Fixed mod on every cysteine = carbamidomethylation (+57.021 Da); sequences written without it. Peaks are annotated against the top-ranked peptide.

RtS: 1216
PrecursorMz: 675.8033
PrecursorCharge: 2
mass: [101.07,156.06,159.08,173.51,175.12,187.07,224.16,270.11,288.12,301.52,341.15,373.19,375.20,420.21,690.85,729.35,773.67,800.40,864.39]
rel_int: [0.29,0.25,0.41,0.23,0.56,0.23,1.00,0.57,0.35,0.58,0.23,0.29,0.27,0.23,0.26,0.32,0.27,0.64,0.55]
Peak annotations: 175.12: y1 +R, 375.20: y3 +AE, 864.39: y8, 187.07: b2 +DA, 288.12: b3 +T, 729.35: y7-CH4SO, 800.40: y8-CH4SO, 270.11: b3-H2O, 341.15: b4-H2O, 159.08: a2, 101.07: imm. Q
Top candidate: DATAQAM(ox)GDVAER
Reliability: 90%
Competing matches: nothing close
PTMs: oxidation on M7 | Calculated monoisotopic mass: 1349.5881 Da | Explained intensity: 59% | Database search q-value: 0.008

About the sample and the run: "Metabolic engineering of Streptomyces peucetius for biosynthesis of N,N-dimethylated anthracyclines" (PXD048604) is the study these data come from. Derived from Streptomyces peucetius subsp. caesius. The digestion used trypsin. Instrument: Q Exactive HF (fragmentation by HCD).